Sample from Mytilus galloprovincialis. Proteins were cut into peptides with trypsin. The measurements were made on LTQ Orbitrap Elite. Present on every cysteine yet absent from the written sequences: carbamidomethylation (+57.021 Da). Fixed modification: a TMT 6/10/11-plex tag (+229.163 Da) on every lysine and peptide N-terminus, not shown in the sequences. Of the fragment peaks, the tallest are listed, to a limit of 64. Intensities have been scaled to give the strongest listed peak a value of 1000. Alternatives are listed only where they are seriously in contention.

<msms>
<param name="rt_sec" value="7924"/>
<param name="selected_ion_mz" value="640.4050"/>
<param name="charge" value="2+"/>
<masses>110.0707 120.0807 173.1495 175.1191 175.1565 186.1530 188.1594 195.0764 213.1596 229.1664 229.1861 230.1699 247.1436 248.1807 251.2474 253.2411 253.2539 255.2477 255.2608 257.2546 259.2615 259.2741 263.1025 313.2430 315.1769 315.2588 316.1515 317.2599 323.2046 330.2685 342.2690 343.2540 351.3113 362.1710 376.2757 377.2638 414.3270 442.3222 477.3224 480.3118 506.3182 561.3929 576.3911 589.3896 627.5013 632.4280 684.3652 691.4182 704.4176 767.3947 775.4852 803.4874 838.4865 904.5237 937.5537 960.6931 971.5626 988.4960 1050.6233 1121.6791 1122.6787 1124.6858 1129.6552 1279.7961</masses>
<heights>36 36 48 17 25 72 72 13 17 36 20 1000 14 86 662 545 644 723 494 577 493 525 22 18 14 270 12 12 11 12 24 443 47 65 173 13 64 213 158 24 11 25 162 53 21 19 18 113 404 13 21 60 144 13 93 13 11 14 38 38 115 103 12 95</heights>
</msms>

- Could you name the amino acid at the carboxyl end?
  Lysine (K).

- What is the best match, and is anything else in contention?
  LVFDVTK (0.99)

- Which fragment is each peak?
  y1 376.2757; y2 477.3224; y3 576.3911; y4 691.4182; y5 838.4865; y6 937.5537; b1 343.2540; b2 442.3222; b3 589.3896; b4 704.4176; b5 803.4874; a1 315.2588; a2 414.3270; a3 561.3929; a5 775.4852; parent 1279.7961; internal DVT 316.1515; internal VFD 362.1710; Imm-F 120.0807; tag ion 230.1699

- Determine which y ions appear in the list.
  y1, y2, y3, y4, y5 and y6.